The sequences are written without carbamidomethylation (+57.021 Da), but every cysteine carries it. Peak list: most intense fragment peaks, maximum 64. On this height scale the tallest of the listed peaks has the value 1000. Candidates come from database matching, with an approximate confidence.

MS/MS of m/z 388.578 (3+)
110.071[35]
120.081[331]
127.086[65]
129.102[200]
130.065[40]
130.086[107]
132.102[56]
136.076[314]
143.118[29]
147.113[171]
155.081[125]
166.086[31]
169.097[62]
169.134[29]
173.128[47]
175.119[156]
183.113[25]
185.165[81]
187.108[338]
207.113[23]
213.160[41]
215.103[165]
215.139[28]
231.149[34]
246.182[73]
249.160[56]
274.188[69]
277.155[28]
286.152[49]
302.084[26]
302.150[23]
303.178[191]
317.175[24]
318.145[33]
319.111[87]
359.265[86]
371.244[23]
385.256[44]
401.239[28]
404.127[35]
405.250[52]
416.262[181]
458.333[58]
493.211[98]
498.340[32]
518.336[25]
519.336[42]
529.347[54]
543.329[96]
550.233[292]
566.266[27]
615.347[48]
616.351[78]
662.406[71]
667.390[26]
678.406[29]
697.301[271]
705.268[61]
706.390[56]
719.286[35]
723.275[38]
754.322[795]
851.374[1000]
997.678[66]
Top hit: KLFPGYVLVK (very strong, 99%)
Chemical formula: C59H94N12O12
Matched intensity: 22%
Marked peaks: 120.08 (imm. F) | 129.10 (y1-18) | 130.09 (y1-17) | 136.08 (imm. Y) | 147.11 (y1) | 246.18 (y2) | 359.27 (y3) | 371.24 (b3-18) | 458.33 (y4) | 543.33 (b5) | 706.39 (b6)

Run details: Protease for the digest: trypsin. Acquisition instrument: Orbitrap Exploris 480.